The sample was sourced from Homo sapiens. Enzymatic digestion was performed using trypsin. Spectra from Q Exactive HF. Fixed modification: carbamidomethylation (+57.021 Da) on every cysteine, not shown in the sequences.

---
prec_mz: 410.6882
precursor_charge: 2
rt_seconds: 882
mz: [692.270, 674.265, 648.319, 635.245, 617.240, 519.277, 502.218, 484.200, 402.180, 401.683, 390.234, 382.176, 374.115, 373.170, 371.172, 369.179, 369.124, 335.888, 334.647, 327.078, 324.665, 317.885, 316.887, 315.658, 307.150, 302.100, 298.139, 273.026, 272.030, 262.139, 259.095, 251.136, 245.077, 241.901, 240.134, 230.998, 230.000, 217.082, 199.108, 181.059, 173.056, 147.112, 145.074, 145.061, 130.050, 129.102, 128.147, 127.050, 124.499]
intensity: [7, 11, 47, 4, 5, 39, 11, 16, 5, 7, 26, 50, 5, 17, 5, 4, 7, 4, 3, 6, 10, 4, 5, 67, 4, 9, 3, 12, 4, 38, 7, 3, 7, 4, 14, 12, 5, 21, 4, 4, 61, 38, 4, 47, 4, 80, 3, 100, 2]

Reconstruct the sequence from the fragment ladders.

The precursor's neutral mass is 819.362 Da, given m/z 410.6882 and charge 2+.

The y-ion series, read from the C-terminus, with a start of 19.018 (water plus a proton):
y1 147.112: +128.094 = K
y2 262.139: +115.027 = D
y3 390.234: +128.095 = K
y4 519.277: +129.043 = E
y5 648.319: +129.042 = E
Gap between the last y ion and the whole peptide (MH+): 172.05 = possibly D + G

b series from the N-terminal end, starting value H+ (1.007):
b2 173.056: +172.049 = possibly D + G
b3 302.100: +129.044 = E
b 674.265: +372.165 = a gap consistent with W + W
Final b -> MH+ less water: 128.09 = K

Sequence with mass gaps: <gap 172.049>EEKDK.

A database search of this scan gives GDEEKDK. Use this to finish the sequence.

GD accounts for the 172.049 gap (calc. 172.048).
Peptide mass: 819.361 Da (calculated).

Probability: 99%
Identified fragments: 147.11 is y1; 262.14 is y2; 390.23 is y3; 519.28 is y4; 648.32 is y5; 324.67 is y5^2+; 382.18 is y6^2+; 173.06 is b2; 302.10 is b3; 674.27 is b6; 129.10 is y1-H2O; 251.14 is y4-H2O^2+; 315.66 is y5-H2O^2+; 373.17 is y6-H2O^2+; 145.06 is a2; 401.68 is p-H2O^2+; 217.08 is int DE-CO; 245.08 is int DE; 259.10 is int EE; 502.22 is int DEEK